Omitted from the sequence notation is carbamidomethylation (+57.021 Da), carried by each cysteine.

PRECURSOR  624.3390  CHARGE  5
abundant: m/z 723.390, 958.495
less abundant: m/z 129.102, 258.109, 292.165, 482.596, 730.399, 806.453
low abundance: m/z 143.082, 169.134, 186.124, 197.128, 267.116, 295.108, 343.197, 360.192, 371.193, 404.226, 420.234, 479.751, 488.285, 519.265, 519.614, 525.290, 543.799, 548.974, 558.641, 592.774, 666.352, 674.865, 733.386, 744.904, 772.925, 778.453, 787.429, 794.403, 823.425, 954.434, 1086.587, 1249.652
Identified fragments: y3 +TQR (404.226) | y6 +TLD (733.386) | y8 +PQ (958.495) | y8 2+ (479.751) | y9 +K (1086.587) | y9 2+ (543.799) | y10 +Y (1249.652) | y11 2+ +V (674.865) | y12 2+ +P (723.390) | y12 3+ (482.596) | y13 2+ +V (772.925) | b2 +AA (143.082) | b3 +D (258.109) | b4 +I (371.193) | b8 (806.453) | b13 2+ (666.352) | b14 2+ +K (730.399) | a4 (343.197) | a8 (778.453) | internal VP-CO (169.134) | internal KG (186.124) | internal VP (197.128) | internal YK (292.165) | internal PVY (360.192) | internal KGHP (420.234) | internal PVYK (488.285)
Rank 1: AADIIKGHPALEDKNVPVYKPQTLDTQR
Chance of being right: 0.99
PTMs: none; Calculated monoisotopic mass: 3116.6618 Da; Precursor mass error: -1.0 ppm; Bond coverage: 14 of 27; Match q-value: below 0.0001; Source protein: Choline dehydrogenase, mitochondrial (Chdh, Q8BJ64); Position in protein: 569-596; Protein's organism: Mus musculus; Measured neutral mass: 3116.659 Da; Order not fixed by the main ion series: I5-H8, P9-D13, P21-Q22, T23-D25, T26-R28

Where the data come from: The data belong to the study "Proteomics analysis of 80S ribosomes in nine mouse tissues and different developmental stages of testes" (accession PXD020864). The material is from Mus musculus. The sample: material: kidney; time: adult; extract: 80S ribosome (monosome) proteins. Digestion was done with trypsin. MS2 spectra: HCD, acquired on Orbitrap Fusion Lumos.